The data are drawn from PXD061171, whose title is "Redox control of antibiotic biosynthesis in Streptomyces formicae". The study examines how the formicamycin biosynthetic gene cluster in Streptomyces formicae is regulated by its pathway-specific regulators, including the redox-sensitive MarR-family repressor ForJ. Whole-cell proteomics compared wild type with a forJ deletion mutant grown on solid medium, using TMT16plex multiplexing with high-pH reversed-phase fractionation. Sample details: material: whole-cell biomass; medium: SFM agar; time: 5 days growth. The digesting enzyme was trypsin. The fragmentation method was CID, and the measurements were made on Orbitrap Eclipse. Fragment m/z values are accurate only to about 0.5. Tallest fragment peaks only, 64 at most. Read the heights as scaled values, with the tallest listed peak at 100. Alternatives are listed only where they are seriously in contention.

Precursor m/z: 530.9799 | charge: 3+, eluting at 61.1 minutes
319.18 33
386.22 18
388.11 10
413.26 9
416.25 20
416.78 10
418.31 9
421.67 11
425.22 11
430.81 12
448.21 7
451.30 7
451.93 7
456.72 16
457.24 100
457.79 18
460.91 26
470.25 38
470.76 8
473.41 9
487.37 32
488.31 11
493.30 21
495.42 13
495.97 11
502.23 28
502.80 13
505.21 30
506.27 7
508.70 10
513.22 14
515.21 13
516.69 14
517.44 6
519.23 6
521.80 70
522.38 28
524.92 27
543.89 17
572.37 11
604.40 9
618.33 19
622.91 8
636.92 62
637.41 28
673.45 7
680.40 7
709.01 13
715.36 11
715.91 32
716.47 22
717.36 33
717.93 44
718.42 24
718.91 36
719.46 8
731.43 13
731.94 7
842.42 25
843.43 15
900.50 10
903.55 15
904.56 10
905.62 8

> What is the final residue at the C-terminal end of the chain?
R, that is, arginine.

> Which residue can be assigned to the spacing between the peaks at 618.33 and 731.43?
Taking the difference yields 113.10, in agreement with leucine or isoleucine (L/I), residue mass 113.08.

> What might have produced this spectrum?
[+304.2071]-RALGSALLGESGR, 0.99

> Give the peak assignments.
319.18  y3 +SGR
448.21  y4 +E
505.21  y5 +G
618.33  y6 +L
731.43  y7 +L
430.81  b6^2
487.37  b7^2 +L
543.89  b8^2 +L
572.37  b9^2 +G
636.92  b10^2 +E
680.40  b11^2 +S
709.01  b12^2 +G
506.27  y5 iso1

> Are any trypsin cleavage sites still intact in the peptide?
The peptide has 1, after R1.

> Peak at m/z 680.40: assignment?
The peak at m/z 680.40 comes from b11^2, that is, the first 11 residues (RALGSALLGES), charge 2+.

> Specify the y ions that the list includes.
y3, y4, y5, y6 and y7.